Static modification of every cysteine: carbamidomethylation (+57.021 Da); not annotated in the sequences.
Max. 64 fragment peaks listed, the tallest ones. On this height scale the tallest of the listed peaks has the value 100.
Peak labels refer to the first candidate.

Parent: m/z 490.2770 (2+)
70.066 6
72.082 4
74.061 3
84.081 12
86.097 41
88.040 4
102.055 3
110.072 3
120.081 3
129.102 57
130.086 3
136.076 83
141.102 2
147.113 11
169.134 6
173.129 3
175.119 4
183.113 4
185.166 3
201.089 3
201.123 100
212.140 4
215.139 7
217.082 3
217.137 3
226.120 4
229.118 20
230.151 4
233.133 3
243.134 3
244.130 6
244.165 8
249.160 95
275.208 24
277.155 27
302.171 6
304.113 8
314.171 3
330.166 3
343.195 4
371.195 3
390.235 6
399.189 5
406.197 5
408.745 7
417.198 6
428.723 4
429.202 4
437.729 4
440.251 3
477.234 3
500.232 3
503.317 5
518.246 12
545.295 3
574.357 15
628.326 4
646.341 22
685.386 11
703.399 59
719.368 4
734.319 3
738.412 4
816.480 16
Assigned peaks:
201.123,int LD-CO
249.160,a(2)
136.076,imm Y
703.399,y(6)
129.102,y(1)-H2O
86.097,imm L/I
277.155,b(2)
275.208,y(2)
229.118,int LD
816.480,y(7)
574.357,y(5)
84.081,imm K-NH3
685.386,y(6)-H2O
147.113,y(1)
408.745,y(7)^2
215.139,int LE-CO
244.130,int DK
390.235,y(3)
406.197,b(3)
503.317,y(4)
343.195,y(6)-H2O^2
88.040,imm D
130.086,y(1)-NH3
201.089,int EA
314.171,int LEA
243.134,int LE
477.234,b(4)
102.055,imm E
Likeliest peptide: YLEALDKK
Confidence: 0.99
Calculated monoisotopic mass: 978.5386 Da
Cleavages seen: 7 of 7
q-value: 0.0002
Precursor neutral mass: 978.539 Da
Order not shown by the fragments: none

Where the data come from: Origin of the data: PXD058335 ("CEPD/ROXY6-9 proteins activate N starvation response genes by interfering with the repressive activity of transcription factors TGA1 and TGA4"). Sample origin: Arabidopsis thaliana. Enzymatic digestion was performed using trypsin. Acquired on Q Exactive HF. Fragments with a clear isotope pattern were recalculated as singly charged ions.